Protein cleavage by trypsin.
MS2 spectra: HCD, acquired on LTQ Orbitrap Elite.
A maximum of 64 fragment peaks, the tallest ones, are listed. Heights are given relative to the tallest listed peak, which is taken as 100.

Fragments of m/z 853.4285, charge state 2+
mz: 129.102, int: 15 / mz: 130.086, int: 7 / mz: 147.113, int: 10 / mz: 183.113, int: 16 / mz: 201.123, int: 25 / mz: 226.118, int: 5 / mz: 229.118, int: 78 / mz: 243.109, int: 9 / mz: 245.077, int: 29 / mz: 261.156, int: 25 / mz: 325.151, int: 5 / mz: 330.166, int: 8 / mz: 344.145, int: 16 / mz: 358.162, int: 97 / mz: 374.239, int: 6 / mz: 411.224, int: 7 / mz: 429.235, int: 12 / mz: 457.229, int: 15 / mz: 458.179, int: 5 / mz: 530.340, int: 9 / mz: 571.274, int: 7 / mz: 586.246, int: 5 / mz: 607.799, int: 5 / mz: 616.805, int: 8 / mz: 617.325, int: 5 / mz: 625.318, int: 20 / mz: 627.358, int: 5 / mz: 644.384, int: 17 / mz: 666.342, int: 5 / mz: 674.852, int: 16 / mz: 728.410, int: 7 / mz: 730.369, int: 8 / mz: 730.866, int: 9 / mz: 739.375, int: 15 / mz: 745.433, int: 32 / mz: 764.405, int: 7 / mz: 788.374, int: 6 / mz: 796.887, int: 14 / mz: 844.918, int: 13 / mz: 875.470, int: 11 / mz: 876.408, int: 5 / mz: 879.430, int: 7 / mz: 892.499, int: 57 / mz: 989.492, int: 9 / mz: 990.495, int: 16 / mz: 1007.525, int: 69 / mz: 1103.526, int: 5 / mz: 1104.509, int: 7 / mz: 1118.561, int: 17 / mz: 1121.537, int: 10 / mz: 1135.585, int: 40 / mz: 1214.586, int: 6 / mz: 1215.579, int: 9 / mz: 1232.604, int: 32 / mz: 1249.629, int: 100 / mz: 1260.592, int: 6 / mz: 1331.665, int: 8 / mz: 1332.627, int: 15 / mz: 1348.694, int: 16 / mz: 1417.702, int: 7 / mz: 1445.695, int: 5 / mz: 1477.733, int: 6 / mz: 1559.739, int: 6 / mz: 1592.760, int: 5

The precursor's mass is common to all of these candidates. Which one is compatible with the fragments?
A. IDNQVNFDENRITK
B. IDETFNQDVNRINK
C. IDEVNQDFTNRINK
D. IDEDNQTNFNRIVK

Chosen: C (IDEVNQDFTNRINK). How many b and y ions match? 8 for A, 16 for B, 24 for C and 10 for D.

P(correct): 99%
Fragment ions: 129.102 = y1-H2O+ | 130.086 = y1-NH3+ | 147.113 = y1+ | 201.123 = a2+ | 229.118 = b2+ | 243.109 = int. NQ | 245.077 = int. DE | 261.156 = y2+ | 330.166 = a3+ | 344.145 = int. DEV | 358.162 = b3+ | 374.239 = y3+ | 429.235 = a4+ | 457.229 = b4+ | 530.340 = y4+ | 571.274 = b5+ | 616.805 = y10-NH3++ | 625.318 = y10++ | 627.358 = y5-NH3+ | 644.384 = y5+ | 666.342 = y11-NH3++ | 674.852 = y11++ | 728.410 = y6-NH3+ | 730.369 = y12-H2O++ | 730.866 = y12-NH3++ | 739.375 = y12++ | 745.433 = y6+ | 788.374 = y13-NH3++ | 796.887 = y13++ | 844.918 = precursor-NH3++ | 875.470 = y7-NH3+ | 892.499 = y7+ | 990.495 = y8-NH3+ | 1007.525 = y8+ | 1118.561 = y9-NH3+ | 1135.585 = y9+ | 1232.604 = y10-NH3+ | 1249.629 = y10+ | 1331.665 = y11-NH3+ | 1332.627 = b11+ | 1348.694 = y11+ | 1417.702 = a12+ | 1445.695 = b12+ | 1477.733 = y12+ | 1559.739 = b13+ | 1592.760 = y13+